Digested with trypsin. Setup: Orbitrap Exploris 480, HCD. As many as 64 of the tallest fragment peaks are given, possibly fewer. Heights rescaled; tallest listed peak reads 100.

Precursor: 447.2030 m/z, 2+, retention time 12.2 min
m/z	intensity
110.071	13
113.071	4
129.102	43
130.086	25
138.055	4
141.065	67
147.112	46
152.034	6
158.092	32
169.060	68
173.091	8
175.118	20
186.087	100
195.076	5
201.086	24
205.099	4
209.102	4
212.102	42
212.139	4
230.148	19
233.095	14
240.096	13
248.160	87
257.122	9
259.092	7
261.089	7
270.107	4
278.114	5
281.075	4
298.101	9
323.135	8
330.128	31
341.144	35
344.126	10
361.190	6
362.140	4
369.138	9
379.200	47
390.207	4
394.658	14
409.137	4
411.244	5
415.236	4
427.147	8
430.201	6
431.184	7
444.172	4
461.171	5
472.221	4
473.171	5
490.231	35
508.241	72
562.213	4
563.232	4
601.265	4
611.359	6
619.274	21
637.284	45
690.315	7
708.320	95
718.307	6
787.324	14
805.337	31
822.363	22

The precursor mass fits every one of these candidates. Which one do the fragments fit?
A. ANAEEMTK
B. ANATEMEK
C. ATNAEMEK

ANAEEMTK, candidate A. Matched b and y ion counts: 9 for A, 6 for B and 3 for C.

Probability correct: 99%
Peaks accounted for:
* 147.11 = y(1)
* 248.16 = y(2)
* 379.20 = y(3)
* 508.24 = y(4)
* 637.28 = y(5)
* 708.32 = y(6)
* 822.36 = y(7)
* 186.09 = b(2)
* 257.12 = b(3)
* 129.10 = y(1)-H2O
* 130.09 = y(1)-NH3
* 230.15 = y(2)-H2O
* 361.19 = y(3)-H2O
* 490.23 = y(4)-H2O
* 619.27 = y(5)-H2O
* 690.32 = y(6)-H2O
* 805.34 = y(7)-NH3
* 169.06 = b(2)-NH3
* 240.10 = b(3)-NH3
* 369.14 = b(4)-NH3
* 158.09 = a(2)
* 173.09 = int AE-CO
* 201.09 = int AE
* 205.10 = int MT-CO
* 233.10 = int MT
* 259.09 = int EE
* 261.09 = int EM
* 330.13 = int AEE
* 444.17 = int NAEE
* 461.17 = int AEEM